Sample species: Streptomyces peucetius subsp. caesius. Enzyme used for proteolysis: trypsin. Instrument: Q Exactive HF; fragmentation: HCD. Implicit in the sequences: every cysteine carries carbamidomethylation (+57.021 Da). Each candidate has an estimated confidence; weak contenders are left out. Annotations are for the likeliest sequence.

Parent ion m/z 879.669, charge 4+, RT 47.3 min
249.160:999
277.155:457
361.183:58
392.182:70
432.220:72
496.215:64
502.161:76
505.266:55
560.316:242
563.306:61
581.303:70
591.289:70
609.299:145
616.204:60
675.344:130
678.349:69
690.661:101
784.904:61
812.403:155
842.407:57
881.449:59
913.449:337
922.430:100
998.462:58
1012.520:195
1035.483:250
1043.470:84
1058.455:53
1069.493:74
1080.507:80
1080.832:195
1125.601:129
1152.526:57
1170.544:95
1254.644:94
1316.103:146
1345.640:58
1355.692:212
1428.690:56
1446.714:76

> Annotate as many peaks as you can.
249.160 is a2 | 277.155 is b2 | 361.183 is y3 | 392.182 is int YLD | 432.220 is y4 | 502.161 is int PECD | 505.266 is b4 | 560.316 is y5 | 563.306 is y10²⁺ | 616.204 is int PECDN | 675.344 is y6 | 678.349 is y12²⁺ | 690.661 is y18³⁺ | 784.904 is y14²⁺ | 812.403 is y7 | 913.449 is y8 | 922.430 is y16²⁺ | 1012.520 is y9 | 1035.483 is y18²⁺ | 1080.507 is y29³⁺ | 1080.832 is y29³⁺ isotope | 1125.601 is y10 | 1254.644 is y11 | 1316.103 is y23²⁺ | 1345.640 is b12 | 1355.692 is y12 | 1428.690 is b13-H2O

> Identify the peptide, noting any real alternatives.
LYLDVGSHPEYATPECDNVTELVTHDKAGER (prob. 99%)